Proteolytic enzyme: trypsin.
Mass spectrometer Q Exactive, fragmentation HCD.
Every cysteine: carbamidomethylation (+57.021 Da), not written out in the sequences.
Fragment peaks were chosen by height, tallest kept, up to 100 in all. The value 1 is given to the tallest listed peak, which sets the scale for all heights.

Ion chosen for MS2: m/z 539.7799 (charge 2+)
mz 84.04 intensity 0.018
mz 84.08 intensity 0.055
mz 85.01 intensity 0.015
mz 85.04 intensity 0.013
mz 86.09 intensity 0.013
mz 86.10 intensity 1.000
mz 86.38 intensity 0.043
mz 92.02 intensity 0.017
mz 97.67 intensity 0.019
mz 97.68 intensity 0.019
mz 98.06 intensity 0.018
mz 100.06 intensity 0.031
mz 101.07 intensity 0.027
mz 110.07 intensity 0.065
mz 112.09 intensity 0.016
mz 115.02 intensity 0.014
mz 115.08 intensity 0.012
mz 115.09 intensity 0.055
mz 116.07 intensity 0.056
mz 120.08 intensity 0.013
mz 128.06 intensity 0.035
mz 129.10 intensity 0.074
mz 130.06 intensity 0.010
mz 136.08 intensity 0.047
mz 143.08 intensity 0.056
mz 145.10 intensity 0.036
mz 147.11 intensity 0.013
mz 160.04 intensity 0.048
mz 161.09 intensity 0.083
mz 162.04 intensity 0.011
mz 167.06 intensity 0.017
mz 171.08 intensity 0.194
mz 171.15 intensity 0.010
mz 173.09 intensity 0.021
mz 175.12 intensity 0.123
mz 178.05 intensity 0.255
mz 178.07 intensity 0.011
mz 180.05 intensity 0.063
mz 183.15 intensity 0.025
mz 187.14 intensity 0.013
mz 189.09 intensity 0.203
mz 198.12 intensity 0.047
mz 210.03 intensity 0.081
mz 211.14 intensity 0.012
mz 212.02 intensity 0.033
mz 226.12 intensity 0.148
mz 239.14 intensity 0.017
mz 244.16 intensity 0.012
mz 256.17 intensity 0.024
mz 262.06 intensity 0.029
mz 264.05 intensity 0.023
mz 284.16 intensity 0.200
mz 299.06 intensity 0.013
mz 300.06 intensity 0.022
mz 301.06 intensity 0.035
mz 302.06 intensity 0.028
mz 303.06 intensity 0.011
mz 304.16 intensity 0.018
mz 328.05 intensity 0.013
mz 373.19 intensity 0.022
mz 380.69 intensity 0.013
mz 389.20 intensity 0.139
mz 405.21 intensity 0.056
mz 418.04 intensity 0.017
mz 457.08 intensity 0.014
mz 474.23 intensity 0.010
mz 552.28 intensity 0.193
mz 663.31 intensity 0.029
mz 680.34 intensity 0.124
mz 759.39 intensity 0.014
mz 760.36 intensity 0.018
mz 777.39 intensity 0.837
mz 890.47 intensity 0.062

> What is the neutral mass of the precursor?
Neutral mass = 2 × (m/z − 1.00728) = 1077.545 Da.

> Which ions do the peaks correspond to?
{"imm E-H2O": 84.04, "imm L/I": 86.10, "imm Q": 101.07, "imm R-NH3": 112.09, "imm F": 120.08, "a2": 161.09, "b2-H2O": 171.08, "y1": 175.12, "int(LP-CO)": 183.15, "b2": 189.09, "int(PQ-CO)": 198.12, "int(LP)": 211.14, "int(PQ)": 226.12, "b3-H2O": 284.16, "y2": 304.16, "int(PQF)": 373.19, "y6-NH3^2": 380.69, "y6^2": 389.20, "y3": 405.21, "int(PQFT)": 474.23, "y4": 552.28, "y5-NH3": 663.31, "y5": 680.34, "y6-NH3": 760.36, "y6": 777.39, "y7": 890.47}

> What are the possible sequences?
STLPQFTER [0.99]

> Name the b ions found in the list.
b2.

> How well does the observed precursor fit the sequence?
Referenced to the computed m/z of 539.7800, the error is -0.2 ppm.

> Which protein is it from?
Uncharacterized protein (LtaPh_3437000, A0A640KTJ0, Leishmania tarentolae), residues 24 to 32.

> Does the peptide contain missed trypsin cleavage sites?
None were missed.